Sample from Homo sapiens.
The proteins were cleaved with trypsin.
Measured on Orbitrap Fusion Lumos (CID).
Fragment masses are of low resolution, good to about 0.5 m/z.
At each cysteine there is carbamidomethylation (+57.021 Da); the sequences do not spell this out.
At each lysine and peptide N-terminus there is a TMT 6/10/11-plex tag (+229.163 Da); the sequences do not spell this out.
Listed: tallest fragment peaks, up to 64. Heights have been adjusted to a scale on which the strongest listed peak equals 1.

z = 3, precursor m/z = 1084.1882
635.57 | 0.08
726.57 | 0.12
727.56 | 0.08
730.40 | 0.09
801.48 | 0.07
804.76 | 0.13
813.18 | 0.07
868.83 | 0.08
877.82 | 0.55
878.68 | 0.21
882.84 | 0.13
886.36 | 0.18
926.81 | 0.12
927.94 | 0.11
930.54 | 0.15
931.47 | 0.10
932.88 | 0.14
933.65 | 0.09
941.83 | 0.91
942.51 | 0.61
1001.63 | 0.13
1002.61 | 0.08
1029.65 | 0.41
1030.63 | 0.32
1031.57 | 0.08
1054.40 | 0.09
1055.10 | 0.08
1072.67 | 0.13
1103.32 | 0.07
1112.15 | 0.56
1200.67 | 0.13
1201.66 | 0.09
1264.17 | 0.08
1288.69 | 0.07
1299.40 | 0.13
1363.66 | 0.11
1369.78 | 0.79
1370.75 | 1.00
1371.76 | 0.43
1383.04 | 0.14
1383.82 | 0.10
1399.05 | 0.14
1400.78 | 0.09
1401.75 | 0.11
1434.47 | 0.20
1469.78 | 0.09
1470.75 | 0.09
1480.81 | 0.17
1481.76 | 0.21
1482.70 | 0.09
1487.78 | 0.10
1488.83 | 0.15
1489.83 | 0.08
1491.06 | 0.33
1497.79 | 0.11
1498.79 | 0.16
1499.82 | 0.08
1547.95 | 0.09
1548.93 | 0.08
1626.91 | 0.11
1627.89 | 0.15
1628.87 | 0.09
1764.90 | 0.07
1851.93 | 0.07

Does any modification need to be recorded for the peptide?
No, none to report.

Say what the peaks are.
y(8) 726.57; y(10) 942.51; y(11) 1029.65; y(14) 1369.78; y(15) 1497.79; y(16) 1626.91; y(17)++ 882.84; b(5) 730.40; b(6) 801.48; b(7) 930.54; b(8) 1001.63; b(9) 1072.67; b(10) 1200.67; b(12) 1400.78; b(13) 1487.78; b(14)++ 813.18; b(15)++ 877.82; b(16)++ 941.83; b(18)++ 1054.40; y(15)-NH3 1480.81; b(13)-H2O 1469.78; b(7) isotope 931.47; b(8) isotope 1002.61; y(11) isotope 1030.63; b(10) isotope 1201.66

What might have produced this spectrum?
1. EENAGAEAAQSLSHEQPQDSSEAGAAALPR	very strong

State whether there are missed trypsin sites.
None.

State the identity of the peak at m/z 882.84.
What appears at m/z 882.84 is y(17)++, namely the last 17 residues (HEQPQDSSEAGAAALPR), charge 2+.

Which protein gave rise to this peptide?
Protein TASOR (TASOR, Q9UK61), residues 58 to 87.

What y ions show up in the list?
y8, y10, y11, y14, y15, y16 and y17.